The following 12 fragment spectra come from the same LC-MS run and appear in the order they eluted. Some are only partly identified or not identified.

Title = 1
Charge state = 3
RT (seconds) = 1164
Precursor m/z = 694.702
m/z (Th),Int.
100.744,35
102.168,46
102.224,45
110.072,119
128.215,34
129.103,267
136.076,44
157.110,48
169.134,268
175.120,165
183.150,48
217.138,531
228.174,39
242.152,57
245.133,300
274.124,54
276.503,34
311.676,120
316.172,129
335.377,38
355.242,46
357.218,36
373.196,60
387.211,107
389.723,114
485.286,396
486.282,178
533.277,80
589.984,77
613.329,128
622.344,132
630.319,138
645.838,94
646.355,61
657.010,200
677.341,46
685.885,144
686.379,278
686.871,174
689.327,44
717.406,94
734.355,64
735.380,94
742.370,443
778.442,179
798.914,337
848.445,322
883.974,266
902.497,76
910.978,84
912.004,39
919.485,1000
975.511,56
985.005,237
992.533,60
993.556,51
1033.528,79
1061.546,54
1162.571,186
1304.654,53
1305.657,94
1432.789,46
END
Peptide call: unknown

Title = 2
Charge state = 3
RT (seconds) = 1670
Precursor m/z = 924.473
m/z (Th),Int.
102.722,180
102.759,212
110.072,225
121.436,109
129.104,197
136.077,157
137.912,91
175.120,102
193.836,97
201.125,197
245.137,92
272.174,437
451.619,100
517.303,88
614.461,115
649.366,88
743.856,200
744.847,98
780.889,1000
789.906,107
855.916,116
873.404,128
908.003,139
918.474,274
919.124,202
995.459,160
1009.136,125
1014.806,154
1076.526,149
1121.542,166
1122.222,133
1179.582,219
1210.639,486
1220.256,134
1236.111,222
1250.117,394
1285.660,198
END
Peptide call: unknown

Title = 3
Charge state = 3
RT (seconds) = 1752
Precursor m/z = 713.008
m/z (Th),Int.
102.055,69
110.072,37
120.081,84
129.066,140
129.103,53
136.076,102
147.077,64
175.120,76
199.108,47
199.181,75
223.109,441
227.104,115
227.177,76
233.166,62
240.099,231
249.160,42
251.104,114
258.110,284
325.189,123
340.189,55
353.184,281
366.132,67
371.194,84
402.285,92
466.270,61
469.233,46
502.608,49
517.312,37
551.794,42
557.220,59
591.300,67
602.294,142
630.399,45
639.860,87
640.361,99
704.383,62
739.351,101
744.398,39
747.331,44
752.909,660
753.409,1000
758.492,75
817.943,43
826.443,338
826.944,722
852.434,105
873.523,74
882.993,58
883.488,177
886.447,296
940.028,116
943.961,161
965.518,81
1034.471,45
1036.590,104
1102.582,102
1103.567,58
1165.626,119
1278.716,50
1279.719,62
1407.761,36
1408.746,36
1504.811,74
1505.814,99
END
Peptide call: not identified
Some peaks fit a peptide that may have been co-isolated: EQIIFPEIEYDKIDKVR [z=3] - y1 175.120, b2 258.110, b3 371.194, y3 402.285, y4 517.312, y6 758.492, y9 1165.626

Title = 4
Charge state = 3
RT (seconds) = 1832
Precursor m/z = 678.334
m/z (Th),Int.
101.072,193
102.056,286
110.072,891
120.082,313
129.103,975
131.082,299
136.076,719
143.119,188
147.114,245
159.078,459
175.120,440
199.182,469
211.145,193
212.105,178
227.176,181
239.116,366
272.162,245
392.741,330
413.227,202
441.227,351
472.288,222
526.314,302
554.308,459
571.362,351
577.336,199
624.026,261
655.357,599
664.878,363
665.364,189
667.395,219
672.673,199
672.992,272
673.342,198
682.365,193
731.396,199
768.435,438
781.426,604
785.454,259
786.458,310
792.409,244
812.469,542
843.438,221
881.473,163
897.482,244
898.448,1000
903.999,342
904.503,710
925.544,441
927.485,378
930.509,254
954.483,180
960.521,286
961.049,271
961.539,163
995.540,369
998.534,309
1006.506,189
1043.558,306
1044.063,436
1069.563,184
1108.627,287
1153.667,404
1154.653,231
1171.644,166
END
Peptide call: unassigned
Some peaks fit a peptide that may have been co-isolated: SALPNSEILIHQPLIGGHGLSGQATEIEIHTR [z=5] - b2 159.078, y1 175.120, b3 272.162, y3 413.227, y6 768.435, y7 897.482, y9 1069.563

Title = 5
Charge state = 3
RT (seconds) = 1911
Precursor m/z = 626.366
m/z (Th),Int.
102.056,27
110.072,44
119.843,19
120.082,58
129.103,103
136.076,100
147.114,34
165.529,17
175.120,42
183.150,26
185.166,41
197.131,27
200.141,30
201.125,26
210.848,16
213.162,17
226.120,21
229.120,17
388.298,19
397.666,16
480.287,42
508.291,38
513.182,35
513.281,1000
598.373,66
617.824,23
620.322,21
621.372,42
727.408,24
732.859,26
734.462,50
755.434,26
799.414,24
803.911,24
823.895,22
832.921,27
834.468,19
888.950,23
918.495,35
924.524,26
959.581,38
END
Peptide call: LKEAAEIYPQLLVYAR (0.85); or another sequence or form (0.15)
Modifications: none | Share of listed intensity explained: 19% | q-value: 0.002 | Stretches of unproven order: L1-I7, P9-Q10, V13-A15
What each peak is:
ion	m/z
y1	175.120
y4	508.291
y5	621.372
y6	734.462
y8	959.581
y8++	480.287
b7	755.434
b8	918.495
imm(E)	102.056
imm(Y)	136.076

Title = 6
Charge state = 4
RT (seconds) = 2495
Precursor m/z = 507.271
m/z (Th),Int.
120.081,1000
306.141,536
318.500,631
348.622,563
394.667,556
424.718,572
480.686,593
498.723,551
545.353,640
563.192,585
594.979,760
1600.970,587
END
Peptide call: unidentified

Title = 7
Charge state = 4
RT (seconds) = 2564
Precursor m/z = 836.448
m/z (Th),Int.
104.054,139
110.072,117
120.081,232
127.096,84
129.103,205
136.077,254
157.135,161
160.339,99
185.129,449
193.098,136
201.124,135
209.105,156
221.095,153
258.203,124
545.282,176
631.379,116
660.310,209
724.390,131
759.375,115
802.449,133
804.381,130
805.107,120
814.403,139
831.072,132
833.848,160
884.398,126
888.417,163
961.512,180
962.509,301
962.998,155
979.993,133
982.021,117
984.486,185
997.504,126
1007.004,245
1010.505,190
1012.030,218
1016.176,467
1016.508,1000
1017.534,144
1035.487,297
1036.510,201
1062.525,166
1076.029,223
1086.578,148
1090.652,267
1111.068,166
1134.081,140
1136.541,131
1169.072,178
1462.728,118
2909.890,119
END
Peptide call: unknown

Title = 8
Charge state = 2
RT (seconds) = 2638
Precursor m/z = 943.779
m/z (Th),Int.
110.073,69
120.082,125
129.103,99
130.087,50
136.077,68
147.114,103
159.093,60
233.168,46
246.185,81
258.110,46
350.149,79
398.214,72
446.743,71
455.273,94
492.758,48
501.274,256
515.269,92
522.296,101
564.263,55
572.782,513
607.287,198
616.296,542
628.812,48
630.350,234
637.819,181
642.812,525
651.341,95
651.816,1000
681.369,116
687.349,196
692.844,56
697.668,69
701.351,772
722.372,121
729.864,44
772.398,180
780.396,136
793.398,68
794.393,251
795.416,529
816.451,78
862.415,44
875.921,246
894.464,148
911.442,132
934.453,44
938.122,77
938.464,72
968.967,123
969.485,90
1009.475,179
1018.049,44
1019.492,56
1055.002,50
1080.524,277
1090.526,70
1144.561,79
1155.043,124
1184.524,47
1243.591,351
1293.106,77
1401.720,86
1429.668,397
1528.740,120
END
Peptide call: unassigned
Some peaks fit a peptide that may have been co-isolated: AGGRIPENPHDSAVWYADTAAEFEVK [z=3] - y1 147.114, b5 455.273, y4 522.296, b7 681.369, y6 722.372, b8 795.416, y10 1080.524, y11 1243.591, y12 1429.668, y13 1528.740

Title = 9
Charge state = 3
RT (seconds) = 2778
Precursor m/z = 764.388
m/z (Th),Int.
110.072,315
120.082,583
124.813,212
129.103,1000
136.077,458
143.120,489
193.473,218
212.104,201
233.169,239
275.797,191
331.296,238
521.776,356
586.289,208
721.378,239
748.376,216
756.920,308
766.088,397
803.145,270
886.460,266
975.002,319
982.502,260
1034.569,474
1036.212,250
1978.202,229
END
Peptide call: unidentified

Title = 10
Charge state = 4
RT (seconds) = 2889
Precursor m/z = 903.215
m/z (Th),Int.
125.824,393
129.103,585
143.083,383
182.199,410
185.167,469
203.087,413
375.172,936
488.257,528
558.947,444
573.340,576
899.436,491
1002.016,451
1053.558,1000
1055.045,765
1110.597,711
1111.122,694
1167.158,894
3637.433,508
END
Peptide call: no peptide assigned

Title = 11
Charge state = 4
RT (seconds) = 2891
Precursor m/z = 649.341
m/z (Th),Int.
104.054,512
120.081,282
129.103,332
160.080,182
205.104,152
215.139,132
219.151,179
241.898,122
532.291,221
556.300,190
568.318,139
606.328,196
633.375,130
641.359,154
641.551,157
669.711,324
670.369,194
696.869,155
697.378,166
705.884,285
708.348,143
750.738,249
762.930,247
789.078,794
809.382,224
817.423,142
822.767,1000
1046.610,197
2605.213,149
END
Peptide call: none found

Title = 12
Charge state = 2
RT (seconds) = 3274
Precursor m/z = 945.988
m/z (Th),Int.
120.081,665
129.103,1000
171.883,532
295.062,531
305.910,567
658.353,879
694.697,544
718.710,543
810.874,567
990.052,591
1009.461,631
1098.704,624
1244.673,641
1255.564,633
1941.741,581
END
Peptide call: no confident match

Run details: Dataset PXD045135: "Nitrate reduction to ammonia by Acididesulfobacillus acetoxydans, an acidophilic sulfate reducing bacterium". This one is from Acididesulfobacillus acetoxydans. Sample details: strain: DSM 29876; material: cells; medium: anoxic basal medium with glycerol and yeast extract; time: mid-exponential phase; treatment: nitrate as electron acceptor (20 mM nitrate). The digesting enzyme was trypsin. The peptide ions were fragmented by HCD; the mass spectrometer was Orbitrap Exploris 480.